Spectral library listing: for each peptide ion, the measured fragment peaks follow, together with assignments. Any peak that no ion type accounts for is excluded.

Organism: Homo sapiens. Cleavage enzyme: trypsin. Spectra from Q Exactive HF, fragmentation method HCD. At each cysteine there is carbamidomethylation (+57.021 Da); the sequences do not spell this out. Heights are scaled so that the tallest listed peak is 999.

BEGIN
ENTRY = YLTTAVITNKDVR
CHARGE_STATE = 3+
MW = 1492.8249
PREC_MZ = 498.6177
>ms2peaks
(136.08,999) "imm Y"
(143.12,38) "AV-CO internal"
(145.10,25) "TA-CO internal"
(171.11,21) "AV internal"
(173.09,51) "TA internal"
(175.11,44) "TT-CO internal"
(175.12,86) "y1"
(185.09,130) "TT-H2O internal"
(187.14,20) "LT-CO internal"
(203.10,50) "TT internal"
(215.14,29) "LT internal"
(249.16,444) "a2"
(254.15,25) "TAV-H2O internal"
(257.16,22) "y2-NH3"
(272.16,45) "TAV internal"
(274.19,568) "y2"
(277.15,68) "b2"
(366.70,23) "y6++"
(373.21,53) "TTAV internal"
(389.21,31) "y3"
(423.25,51) "y7++"
(459.22,21) "TNKD internal"
(472.78,29) "y8++"
(508.30,48) "y9++"
(517.31,25) "y4"
(558.82,29) "y10++"
(609.35,55) "y11++"
(614.33,31) "y5-NH3"
(631.35,109) "y5"
(715.38,29) "y6-NH3"
(732.40,311) "y6"
(828.45,26) "y7-NH3"
(845.48,294) "y7"
(944.54,130) "y8"
(1015.59,93) "y9"
(1116.63,26) "y10"
END
Certainty: 0.99

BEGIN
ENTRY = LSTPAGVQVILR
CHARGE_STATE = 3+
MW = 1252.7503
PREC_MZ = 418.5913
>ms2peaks
(101.07,412) "imm Q"
(175.12,642) "y1"
(183.11,282) "b2-H2O"
(201.12,99) "b2"
(226.12,568) "PAG internal"
(271.18,124) "y2-NH3"
(288.20,495) "y2"
(325.19,105) "PAGV internal"
(401.29,746) "y3"
(476.80,93) "y9++"
(500.36,999) "y4"
(509.27,120) "b6-H2O"
(611.39,326) "y5-NH3"
(628.41,705) "y5"
(784.50,110) "y7"
(855.54,118) "y8"
END
Certainty: 0.99